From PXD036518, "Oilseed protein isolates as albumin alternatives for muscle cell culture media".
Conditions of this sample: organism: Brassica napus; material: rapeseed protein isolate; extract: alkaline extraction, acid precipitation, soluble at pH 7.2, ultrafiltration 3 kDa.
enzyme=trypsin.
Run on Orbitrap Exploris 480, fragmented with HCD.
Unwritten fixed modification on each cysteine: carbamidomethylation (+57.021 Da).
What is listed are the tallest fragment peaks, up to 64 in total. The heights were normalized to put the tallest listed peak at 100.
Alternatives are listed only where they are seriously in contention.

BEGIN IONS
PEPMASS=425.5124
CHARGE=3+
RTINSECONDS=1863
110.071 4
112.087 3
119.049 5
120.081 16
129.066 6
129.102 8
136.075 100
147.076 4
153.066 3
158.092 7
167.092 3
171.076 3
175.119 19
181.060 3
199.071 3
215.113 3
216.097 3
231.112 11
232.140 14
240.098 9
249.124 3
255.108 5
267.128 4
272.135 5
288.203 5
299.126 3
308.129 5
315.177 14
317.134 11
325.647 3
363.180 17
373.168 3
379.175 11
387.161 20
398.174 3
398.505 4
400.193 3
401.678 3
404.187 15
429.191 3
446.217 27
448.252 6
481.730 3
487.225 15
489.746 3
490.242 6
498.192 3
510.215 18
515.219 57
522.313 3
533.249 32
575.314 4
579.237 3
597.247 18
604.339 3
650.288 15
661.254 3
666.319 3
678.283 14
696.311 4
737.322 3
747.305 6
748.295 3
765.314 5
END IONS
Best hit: DRDQYSM(+15.99)MGR
Chance of being right: 50%
Also possible: DRDQYSMM(+15.99)GR (confidence 45%)
The doubt is over which residue is modified.
Precursor neutral mass: 1273.515 Da
Labelled peaks, assuming the first: 112.087 [imm. R-NH3]; 136.075 [imm. Y]; 158.092 [y1-NH3]; 175.119 [y1]; 215.113 [y2-NH3]; 232.140 [y2]; 255.108 [b2-NH3]; 267.128 [y5-CH4SO 2+]; 272.135 [b2]; 299.126 [y5 2+]; 363.180 [y3]; 387.161 [b3]; 400.193 [int(RDQ)]; 446.217 [y4-CH4SO]; 487.225 [a4]; 498.192 [b4-NH3]; 510.215 [y4]; 515.219 [b4]; 533.249 [y5-CH4SO]; 579.237 [y5-H2O]; 597.247 [y5]; 650.288 [a5]; 661.254 [b5-NH3]; 678.283 [b5]; 696.311 [y6-CH4SO]; 737.322 [a6]; 747.305 [b6-H2O]; 765.314 [b6]